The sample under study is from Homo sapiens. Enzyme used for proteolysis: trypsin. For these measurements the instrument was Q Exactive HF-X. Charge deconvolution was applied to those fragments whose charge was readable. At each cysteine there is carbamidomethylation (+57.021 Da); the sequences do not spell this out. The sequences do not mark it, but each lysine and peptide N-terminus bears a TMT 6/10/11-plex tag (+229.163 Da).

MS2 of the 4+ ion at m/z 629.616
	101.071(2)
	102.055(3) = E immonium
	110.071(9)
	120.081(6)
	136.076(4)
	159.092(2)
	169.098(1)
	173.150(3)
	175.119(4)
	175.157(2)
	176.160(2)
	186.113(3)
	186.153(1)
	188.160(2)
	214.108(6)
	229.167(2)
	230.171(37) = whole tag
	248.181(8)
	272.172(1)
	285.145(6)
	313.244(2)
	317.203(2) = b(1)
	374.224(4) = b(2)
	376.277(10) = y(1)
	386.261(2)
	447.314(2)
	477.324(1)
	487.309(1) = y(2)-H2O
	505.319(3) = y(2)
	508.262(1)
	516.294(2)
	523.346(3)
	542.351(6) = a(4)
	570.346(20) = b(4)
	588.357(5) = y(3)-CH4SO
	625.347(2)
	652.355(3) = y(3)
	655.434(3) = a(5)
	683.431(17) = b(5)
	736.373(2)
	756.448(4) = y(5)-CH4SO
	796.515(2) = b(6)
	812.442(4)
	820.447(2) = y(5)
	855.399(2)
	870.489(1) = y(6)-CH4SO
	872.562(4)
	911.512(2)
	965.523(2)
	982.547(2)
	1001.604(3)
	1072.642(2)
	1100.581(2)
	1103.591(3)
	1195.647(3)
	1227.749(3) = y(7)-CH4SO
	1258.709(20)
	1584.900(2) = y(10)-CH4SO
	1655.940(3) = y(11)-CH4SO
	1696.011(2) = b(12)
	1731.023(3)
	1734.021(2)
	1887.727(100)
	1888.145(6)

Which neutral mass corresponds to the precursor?
Mass (neutral) 2514.435 Da, computed as (m/z − 1.00728) × 4.

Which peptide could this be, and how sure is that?
SGPVILADEIKNPAM[+15.9949]EK (confident, 99%)